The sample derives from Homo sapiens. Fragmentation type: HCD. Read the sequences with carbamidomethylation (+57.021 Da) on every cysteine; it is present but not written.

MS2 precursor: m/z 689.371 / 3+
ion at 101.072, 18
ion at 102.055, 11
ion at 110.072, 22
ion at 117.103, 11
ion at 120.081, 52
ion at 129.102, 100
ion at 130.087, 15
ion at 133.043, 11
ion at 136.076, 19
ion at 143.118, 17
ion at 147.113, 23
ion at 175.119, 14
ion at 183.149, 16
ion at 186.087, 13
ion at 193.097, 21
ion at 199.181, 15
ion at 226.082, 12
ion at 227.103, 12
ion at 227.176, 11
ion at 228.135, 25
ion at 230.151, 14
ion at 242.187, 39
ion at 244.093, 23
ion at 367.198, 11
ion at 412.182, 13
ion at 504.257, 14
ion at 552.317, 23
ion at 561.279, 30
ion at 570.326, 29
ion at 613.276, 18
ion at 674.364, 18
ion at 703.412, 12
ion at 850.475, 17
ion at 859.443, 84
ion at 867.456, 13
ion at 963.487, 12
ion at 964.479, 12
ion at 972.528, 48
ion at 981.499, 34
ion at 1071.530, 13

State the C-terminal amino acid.
The residue is lysine (K).

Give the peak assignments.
{"147.113": "y1 +K", "367.198": "y3 +GY", "504.257": "y4 +H", "561.279": "y5 +G", "674.364": "y6 +I", "859.443": "y8 +GQ", "972.528": "y9 +L", "244.093": "b2 +EN", "570.326": "b5 +VKV", "867.456": "b8 +PEA", "981.499": "b9 +N", "129.102": "y1-H2O", "130.087": "y1-NH3", "226.082": "b2-H2O", "552.317": "b5-H2O", "963.487": "b9-H2O", "964.479": "b9-NH3", "102.055": "a1", "186.087": "int(AN)", "199.181": "int(IL-CO)", "227.103": "int(PE)", "227.176": "int(IL)", "228.135": "int(NI)", "412.182": "int(PEAN)", "101.072": "imm. Q", "110.072": "imm. H", "136.076": "imm. Y"}

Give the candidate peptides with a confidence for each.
{"ENVKVPEANILGQIGHGYK": 0.99}